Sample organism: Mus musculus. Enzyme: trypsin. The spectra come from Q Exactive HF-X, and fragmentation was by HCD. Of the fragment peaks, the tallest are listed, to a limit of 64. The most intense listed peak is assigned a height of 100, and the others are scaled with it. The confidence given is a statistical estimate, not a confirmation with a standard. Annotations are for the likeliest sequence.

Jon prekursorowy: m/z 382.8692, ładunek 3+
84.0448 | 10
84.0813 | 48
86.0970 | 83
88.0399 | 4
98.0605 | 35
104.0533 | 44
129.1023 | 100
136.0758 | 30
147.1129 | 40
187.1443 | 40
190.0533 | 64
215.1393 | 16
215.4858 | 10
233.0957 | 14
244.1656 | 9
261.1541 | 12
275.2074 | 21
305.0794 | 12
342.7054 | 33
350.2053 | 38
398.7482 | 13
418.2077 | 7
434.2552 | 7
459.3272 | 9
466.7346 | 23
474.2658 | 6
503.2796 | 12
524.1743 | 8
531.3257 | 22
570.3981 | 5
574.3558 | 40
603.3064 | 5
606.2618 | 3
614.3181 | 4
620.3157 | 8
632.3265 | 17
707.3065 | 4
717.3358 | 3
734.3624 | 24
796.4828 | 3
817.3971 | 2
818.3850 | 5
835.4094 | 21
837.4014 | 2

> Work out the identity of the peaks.
y1 +K	147.1129
y3 +MR	434.2552
y5 +GE	620.3157
y6 +N	734.3624
y7 +T	835.4094
y7²⁺	418.2077
y8²⁺ +P	466.7346
b2 +LT	215.1393
y1-H2O	129.1023
y6-NH3	717.3358
y7-H2O	817.3971
y7-NH3	818.3850
a2	187.1443
immonium E-H2O	84.0448
immonium K-NH3	84.0813
immonium L/I	86.0970
immonium M	104.0533

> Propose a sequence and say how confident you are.
LTPTNGEMRK [very strong]

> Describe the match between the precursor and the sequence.
Calculated m/z: 382.8694; error: -0.5 ppm.

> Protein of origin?
ATP-binding cassette sub-family F member 1 (Abcf1, Q6P542), residues 667 to 676.

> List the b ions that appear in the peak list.
b2.

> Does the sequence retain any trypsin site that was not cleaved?
After R9; 1 in total.